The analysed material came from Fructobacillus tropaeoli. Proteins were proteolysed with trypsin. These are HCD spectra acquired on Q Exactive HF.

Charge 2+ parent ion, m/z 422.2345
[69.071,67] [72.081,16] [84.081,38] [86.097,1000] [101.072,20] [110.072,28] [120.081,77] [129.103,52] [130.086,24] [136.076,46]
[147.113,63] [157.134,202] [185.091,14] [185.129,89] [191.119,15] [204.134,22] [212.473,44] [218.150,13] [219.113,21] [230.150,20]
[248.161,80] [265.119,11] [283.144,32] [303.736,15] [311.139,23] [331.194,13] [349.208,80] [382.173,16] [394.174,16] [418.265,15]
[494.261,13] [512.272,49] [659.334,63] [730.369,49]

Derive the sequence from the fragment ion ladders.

Given a precursor m/z of 422.2345 and a charge of 2+, the neutral mass equals 842.454 Da.

y series read C-terminus first; origin at water plus a proton (19.018):
y1 147.113: +128.095 = K
y2 248.161: +101.048 = T
y3 349.208: +101.047 = T
y4 512.272: +163.064 = Y
y5 659.334: +147.062 = F
The gap from the last y ion to the whole peptide (MH+) is 184.13, which corresponds to tentatively A + L/I, order unknown

Partial sequence: [184.13]FYTTK.

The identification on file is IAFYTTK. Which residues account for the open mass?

184.13 = IA (calculated 184.121)
Total: 842.454 Da calculated, 842.454 Da from the precursor.

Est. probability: 99%
Peak assignments:
84.081 immonium K-NH3
86.097 immonium L/I
120.081 immonium F
129.103 y1-H2O
130.086 y1-NH3
136.076 immonium Y
147.113 y1
157.134 a2
185.129 b2
191.119 int. AF-CO
219.113 int. AF
230.150 y2-H2O
248.161 y2
265.119 int. YT
283.144 int. FY-CO
311.139 int. FY
331.194 y3-H2O
349.208 y3
494.261 y4-H2O
512.272 y4
659.334 y5